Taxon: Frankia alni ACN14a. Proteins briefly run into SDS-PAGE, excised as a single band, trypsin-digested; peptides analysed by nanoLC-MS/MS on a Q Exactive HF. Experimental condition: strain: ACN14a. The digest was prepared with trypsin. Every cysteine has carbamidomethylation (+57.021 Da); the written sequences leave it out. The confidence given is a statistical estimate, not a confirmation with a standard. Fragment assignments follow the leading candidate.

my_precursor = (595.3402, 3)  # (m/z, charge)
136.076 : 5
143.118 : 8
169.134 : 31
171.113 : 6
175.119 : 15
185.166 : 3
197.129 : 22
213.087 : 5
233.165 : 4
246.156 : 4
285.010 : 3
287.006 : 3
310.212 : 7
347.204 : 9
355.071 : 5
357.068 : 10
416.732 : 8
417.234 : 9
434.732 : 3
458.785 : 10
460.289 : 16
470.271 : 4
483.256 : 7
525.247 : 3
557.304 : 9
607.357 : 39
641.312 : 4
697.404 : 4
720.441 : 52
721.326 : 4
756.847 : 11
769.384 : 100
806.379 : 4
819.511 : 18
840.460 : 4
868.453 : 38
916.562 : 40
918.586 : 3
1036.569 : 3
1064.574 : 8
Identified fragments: 169.134 -> internal-VP-CO; 175.119 -> y1; 197.129 -> internal-VP; 213.087 -> internal-PD; 246.156 -> y2; 310.212 -> internal-PVL; 347.204 -> y3; 434.732 -> b8^2; 458.785 -> y8^2; 460.289 -> y4; 470.271 -> b4; 483.256 -> b9^2; 557.304 -> b5; 607.357 -> y5; 720.441 -> y6; 769.384 -> b7; 819.511 -> y7; 840.460 -> a8; 868.453 -> b8; 916.562 -> y8; 1064.574 -> b10
Shortlist:
* LRAESPDVPVLFLTAR - confident
Mods: none | Formula: C81H134N22O23 | Monoisotopic mass: 1782.9992 Da | Error: -0.3 ppm | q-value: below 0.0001 | Protein match: Two-component system response regulator (Partial match) (FRAAL0685, Q0RSU6) | Order not fixed by the main ion series: L1-E4, P6-D7